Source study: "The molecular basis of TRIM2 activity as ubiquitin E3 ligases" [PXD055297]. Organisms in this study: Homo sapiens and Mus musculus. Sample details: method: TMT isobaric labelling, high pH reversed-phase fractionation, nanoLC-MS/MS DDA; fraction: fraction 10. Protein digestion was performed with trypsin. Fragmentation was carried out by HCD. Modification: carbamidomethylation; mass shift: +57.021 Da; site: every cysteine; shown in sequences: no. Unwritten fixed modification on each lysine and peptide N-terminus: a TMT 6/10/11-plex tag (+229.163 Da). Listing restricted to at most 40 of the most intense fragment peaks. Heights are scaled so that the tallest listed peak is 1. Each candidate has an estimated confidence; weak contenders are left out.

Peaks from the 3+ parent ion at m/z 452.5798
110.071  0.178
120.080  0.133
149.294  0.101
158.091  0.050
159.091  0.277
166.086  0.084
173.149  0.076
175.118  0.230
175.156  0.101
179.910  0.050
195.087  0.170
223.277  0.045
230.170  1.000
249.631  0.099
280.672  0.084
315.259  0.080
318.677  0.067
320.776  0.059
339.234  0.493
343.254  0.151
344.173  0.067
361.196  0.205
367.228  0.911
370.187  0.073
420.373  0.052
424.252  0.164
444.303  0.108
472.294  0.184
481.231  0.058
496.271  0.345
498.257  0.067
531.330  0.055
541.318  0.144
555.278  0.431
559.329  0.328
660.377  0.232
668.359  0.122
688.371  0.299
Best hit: LESELGHWR
Chance of being right: 99%
Mods: only the fixed ones
Mass error: -1.5 ppm
Matched intensity: 61%
Cleavages seen: 8 of 8
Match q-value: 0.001
Organism: Mus musculus
Observed mass: 1354.718 Da
Order not fixed by the main ion series: none
Annotation: 175.118: y1, 361.196: y2, 498.257: y3, 249.631: y3++, 555.278: y4, 668.359: y5, 343.254: b1, 472.294: b2, 559.329: b3, 688.371: b4, 158.091: y1-NH3, 344.173: y2-NH3, 481.231: y3-NH3, 541.318: b3-H2O, 315.259: a1, 444.303: a2, 531.330: a3, 660.377: a4, 195.087: internal-GH, 110.071: immonium H, 159.091: immonium W, 230.170: tag ion